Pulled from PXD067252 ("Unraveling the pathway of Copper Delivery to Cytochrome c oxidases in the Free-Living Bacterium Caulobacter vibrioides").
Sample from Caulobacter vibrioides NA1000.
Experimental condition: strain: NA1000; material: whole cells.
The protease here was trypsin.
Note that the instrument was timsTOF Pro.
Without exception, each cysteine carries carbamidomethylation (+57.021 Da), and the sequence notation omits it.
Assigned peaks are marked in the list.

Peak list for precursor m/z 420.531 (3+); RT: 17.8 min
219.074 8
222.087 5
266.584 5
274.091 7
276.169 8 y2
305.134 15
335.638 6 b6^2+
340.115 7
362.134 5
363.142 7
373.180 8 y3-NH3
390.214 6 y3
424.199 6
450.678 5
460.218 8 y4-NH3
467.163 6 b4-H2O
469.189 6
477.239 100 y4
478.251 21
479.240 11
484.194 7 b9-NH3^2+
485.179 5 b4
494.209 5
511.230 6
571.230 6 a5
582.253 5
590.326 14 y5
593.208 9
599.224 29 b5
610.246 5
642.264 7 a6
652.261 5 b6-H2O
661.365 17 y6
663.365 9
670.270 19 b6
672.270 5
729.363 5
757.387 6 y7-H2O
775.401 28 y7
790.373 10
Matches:
- DMTHNAISNTR (99%)
Modifications: none | Formula: C49H82N18O19S | Explained intensity: 63% | Cleavages seen: 6 of 10 | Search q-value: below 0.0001 | Measured neutral mass: 1258.571 Da